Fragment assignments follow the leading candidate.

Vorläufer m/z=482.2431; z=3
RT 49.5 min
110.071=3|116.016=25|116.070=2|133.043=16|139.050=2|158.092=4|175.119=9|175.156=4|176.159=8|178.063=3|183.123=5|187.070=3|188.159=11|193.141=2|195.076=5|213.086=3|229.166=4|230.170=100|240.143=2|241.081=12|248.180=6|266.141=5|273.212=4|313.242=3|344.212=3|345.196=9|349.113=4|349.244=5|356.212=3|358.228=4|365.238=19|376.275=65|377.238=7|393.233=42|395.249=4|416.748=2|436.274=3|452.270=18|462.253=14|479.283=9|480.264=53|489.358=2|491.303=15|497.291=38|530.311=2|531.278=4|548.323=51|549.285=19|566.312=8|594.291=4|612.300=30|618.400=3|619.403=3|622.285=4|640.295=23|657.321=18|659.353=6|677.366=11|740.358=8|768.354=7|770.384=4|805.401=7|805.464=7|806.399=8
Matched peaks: 133.043 Imm-C(cam) | 187.070 int EG | 230.170 cleaved tag | 365.238 a1 | 376.275 y1 | 393.233 b1 | 452.270 a2 | 462.253 b2-H2O | 480.264 b2 | 491.303 y2 | 530.311 y3-H2O | 548.323 y3 | 612.300 a3 | 622.285 b3-H2O | 640.295 b3 | 659.353 y4-H2O | 677.366 y4 | 740.358 a4 | 768.354 b4
Leading candidate: [TMT6plex]-YSC[Carbamidomethyl]QEGDK[TMT6plex], 0.99
Share of listed intensity explained: 62%; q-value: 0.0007; Source protein: Protein S100-A2 (S100A2, P29034); Position in protein: 20-27; Taxon: Homo sapiens; Precursor neutral mass: 1443.707 Da

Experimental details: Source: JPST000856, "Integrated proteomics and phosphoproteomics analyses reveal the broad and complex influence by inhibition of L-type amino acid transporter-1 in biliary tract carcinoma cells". The sample was prepared from Homo sapiens. Experimental condition: strain: KKU-213; material: biliary tract cancer cells; extract: whole proteome. Protein cleavage by trypsin. Source instrument: Q Exactive.